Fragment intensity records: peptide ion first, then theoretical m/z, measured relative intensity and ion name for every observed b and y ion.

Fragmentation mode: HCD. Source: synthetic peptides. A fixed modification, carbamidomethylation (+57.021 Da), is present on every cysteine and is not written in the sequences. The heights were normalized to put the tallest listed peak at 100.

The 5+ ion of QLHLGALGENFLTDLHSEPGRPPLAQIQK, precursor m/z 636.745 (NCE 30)
(147.113, 14) "y1+"
(242.150, 10) "b2+"
(275.171, 6) "y2+"
(310.679, 5) "b6++"
(367.221, 6) "b7++"
(379.209, 12) "b3+"
(388.255, 2) "y3+"
(395.732, 6) "b8++"
(447.774, 3) "y8++"
(460.253, 9) "b9++"
(492.293, 9) "b4+"
(517.275, 12) "b10++"
(519.955, 12) "y14+++"
(549.314, 7) "b5+"
(557.649, 19) "y15+++"
(590.809, 9) "b11++"
(595.992, 11) "y16+++"
(602.862, 30) "y11++"
(620.352, 51) "b6+"
(629.674, 92) "y17+++"
(647.351, 3) "b12++"
(667.369, 100) "y18+++"
(667.383, 100) "y12++"
(710.899, 33) "y13++"
(716.392, 50) "y19+++"
(733.436, 18) "b7+"
(754.406, 30) "y20+++"
(779.428, 27) "y14++"
(790.457, 19) "b8+"
(797.420, 3) "y21+++"
(816.427, 13) "y22+++"
(835.970, 6) "y15++"
(880.460, 6) "b16++"
(893.484, 7) "y16++"
(894.541, 8) "y8+"
(919.500, 13) "b9+"
(944.008, 16) "y17++"
(1000.550, 7) "y18++"
(1033.542, 8) "b10+"
(1204.716, 3) "y11+"

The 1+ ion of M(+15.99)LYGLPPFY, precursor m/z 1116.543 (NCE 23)
(261.127, 1) "b2+"
(329.150, 1) "y2+"
(424.190, 1) "b3+"
(426.202, 1) "y3+"
(481.212, 2) "b4+"
(523.255, 100) "y4+"
(594.296, 8) "b5+"
(636.339, 2) "y5+"
(691.348, 3) "b6+"
(693.361, 1) "y6+"
(788.401, 1) "b7+"
(856.424, 2) "y7+"
(935.470, 3) "b8+"

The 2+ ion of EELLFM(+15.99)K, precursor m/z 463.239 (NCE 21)
(147.113, 17) "y1+"
(259.092, 11) "b2+"
(294.148, 20) "y2+"
(334.196, 24) "y5++"
(372.177, 7) "b3+"
(441.217, 100) "y3+"
(554.301, 54) "y4+"
(667.385, 32) "y5+"

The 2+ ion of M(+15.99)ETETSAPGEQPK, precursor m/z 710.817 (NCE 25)
(147.113, 1) "y1+"
(244.166, 21) "y2+"
(277.085, 49) "b2+"
(328.174, 1) "y6++"
(372.224, 7) "y3+"
(378.133, 22) "b3+"
(457.733, 1) "y9++"
(501.267, 1) "y4+"
(507.176, 17) "b4+"
(558.288, 4) "y5+"
(572.778, 2) "y11++"
(608.223, 13) "b5+"
(655.341, 100) "y6+"
(695.255, 5) "b6+"
(726.378, 27) "y7+"
(766.292, 14) "b7+"
(813.410, 35) "y8+"
(863.345, 1) "b8+"
(914.458, 35) "y9+"
(920.367, 1) "b9+"
(1043.500, 22) "y10+"
(1049.409, 2) "b10+"
(1144.548, 30) "y11+"
(1177.468, 4) "b11+"
(1273.591, 2) "y12+"

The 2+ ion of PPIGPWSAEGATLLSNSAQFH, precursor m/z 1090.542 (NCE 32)
(156.077, 100) "y1+"
(195.113, 5) "b2+"
(303.145, 72) "y2+"
(308.197, 17) "b3+"
(365.218, 17) "b4+"
(431.204, 17) "y3+"
(502.241, 15) "y4+"
(589.273, 16) "y5+"
(648.350, 14) "b6+"
(703.316, 12) "y6+"
(735.382, 9) "b7+"
(790.348, 29) "y7+"
(806.420, 12) "b8+"
(903.432, 15) "y8+"
(908.437, 3) "y17++"
(935.462, 23) "b9+"
(936.947, 3) "y18++"
(992.484, 5) "b10+"
(1016.516, 9) "y9+"
(1042.016, 9) "y20++"
(1063.521, 20) "b11+"
(1117.564, 8) "y10+"
(1164.568, 21) "b12+"
(1188.601, 5) "y11+"
(1245.622, 13) "y12+"
(1277.652, 24) "b13+"
(1374.665, 7) "y13+"
(1390.737, 21) "b14+"
(1445.702, 3) "y14+"
(1477.769, 4) "b15+"
(1532.734, 6) "y15+"
(1591.812, 4) "b16+"

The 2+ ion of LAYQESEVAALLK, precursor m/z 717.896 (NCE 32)
(147.113, 16) "y1+"
(185.128, 41) "b2+"
(260.197, 21) "y2+"
(348.192, 13) "b3+"
(373.281, 20) "y3+"
(444.318, 24) "y4+"
(476.250, 5) "b4+"
(515.355, 35) "y5+"
(544.303, 5) "y10++"
(605.293, 4) "b5+"
(614.424, 21) "y6+"
(625.835, 4) "y11++"
(743.466, 18) "y7+"
(821.368, 1) "b7+"
(830.498, 68) "y8+"
(920.436, 2) "b8+"
(959.541, 100) "y9+"
(991.473, 4) "b9+"
(1062.510, 2) "b10+"
(1087.599, 35) "y10+"
(1175.594, 1) "b11+"
(1250.663, 19) "y11+"
(1321.700, 8) "y12+"

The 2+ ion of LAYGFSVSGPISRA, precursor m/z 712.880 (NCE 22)
(185.128, 16) "b2+"
(246.156, 4) "y2+"
(333.188, 16) "y3+"
(348.192, 13) "b3+"
(405.213, 13) "b4+"
(437.243, 1) "y9++"
(510.777, 5) "y10++"
(539.288, 4) "y11++"
(543.325, 20) "y5+"
(552.282, 20) "b5+"
(600.346, 58) "y6+"
(620.820, 98) "y12++"
(639.314, 10) "b6+"
(656.338, 12) "y13++"
(668.356, 13) "b13++"
(687.378, 100) "y7+"
(738.382, 15) "b7+"
(786.447, 29) "y8+"
(825.414, 10) "b8+"
(873.479, 69) "y9+"
(882.436, 2) "b9+"
(1020.547, 20) "y10+"
(1077.569, 34) "y11+"
(1092.572, 5) "b11+"
(1240.632, 12) "y12+"
(1311.669, 1) "y13+"

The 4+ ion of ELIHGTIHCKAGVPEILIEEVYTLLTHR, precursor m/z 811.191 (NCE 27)
(175.119, 50) "y1+"
(243.134, 61) "b2+"
(312.178, 13) "y2+"
(356.218, 9) "b3+"
(413.226, 51) "y3+"
(452.256, 17) "y7++"
(493.277, 19) "b4+"
(501.790, 17) "y8++"
(526.310, 50) "y4+"
(566.311, 12) "y9++"
(585.979, 30) "b16+++"
(595.311, 24) "b10++"
(609.340, 18) "y15+++"
(623.673, 28) "b17+++"
(630.830, 33) "b11++"
(630.833, 33) "y10++"
(639.394, 33) "y5+"
(687.375, 18) "y11++"
(704.382, 51) "b19+++"
(708.874, 75) "b13++"
(740.441, 63) "y6+"
(747.396, 67) "b20+++"
(780.419, 36) "b21+++"
(781.091, 45) "y20+++"
(821.922, 26) "b15++"
(864.472, 23) "y22+++"
(878.464, 63) "b16++"
(903.505, 100) "y7+"
(913.507, 70) "y15++"
(917.162, 16) "y24+++"
(935.006, 62) "b17++"
(962.848, 26) "y25+++"
(991.548, 51) "b18++"
(991.552, 51) "y17++"
(1002.573, 46) "y8+"
(1027.070, 26) "y18++"
(1120.591, 33) "b20++"
(1170.125, 19) "b21++"
(1260.652, 24) "b11+"
(1260.658, 24) "y10+"

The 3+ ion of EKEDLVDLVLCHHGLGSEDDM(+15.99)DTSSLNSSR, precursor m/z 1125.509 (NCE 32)
(175.119, 41) "y1+"
(258.145, 24) "b2+"
(349.183, 22) "y3+"
(387.187, 44) "b3+"
(463.226, 22) "y4+"
(502.214, 50) "b4+"
(615.298, 41) "b5+"
(663.342, 21) "y6+"
(714.367, 32) "b6+"
(750.374, 31) "y7+"
(829.394, 26) "b7+"
(851.422, 100) "y8+"
(942.478, 20) "b8+"
(962.403, 47) "y18++"
(966.449, 29) "y9+"
(1041.546, 26) "b9+"
(1113.484, 29) "y10+"
(1167.490, 43) "y21++"
(1228.511, 18) "y11+"
(1273.566, 27) "y23++"
(1331.079, 43) "y24++"
(1380.614, 33) "y25++"
(1616.634, 21) "y15+"